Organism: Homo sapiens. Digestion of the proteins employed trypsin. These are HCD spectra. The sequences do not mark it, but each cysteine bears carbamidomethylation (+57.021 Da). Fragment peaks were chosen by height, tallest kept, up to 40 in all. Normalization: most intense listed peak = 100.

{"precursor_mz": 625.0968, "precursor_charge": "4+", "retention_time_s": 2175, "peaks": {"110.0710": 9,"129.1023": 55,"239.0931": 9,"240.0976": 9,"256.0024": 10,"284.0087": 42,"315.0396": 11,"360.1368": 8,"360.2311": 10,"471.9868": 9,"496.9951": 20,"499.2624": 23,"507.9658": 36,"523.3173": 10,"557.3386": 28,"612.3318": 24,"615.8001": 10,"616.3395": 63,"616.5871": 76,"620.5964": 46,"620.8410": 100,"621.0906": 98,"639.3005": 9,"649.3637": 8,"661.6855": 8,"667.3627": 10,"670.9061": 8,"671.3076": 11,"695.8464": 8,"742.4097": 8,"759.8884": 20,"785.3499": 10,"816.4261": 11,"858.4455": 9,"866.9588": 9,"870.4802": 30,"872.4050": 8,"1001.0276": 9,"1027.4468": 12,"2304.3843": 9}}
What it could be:
#1 QQIKPAVTIKLHLNQNGDHNTK (prob. 90%)
Chemical formula: C108H181N35O33; Matched intensity: 52%; Bonds covered: 10 of 21; Taxon: Homo sapiens
Ion assignments: 620.8410 precursor-17^4, 621.0906 precursor-17^4 isotope, 129.1023 y1-18, 620.5964 precursor-18^4, 499.2624 y4, 759.8884 y13^2, 1027.4468 y9, 816.4261 y14^2, 671.3076 y6, 785.3499 y7, 667.3627 y18^3, 858.4455 y15-17^2, 240.0976 b2-17, 110.0710 Imm-H, 866.9588 y15^2, 639.3005 y11^2, 649.3637 b6-17, 695.8464 y12^2, 670.9061 b12-17^2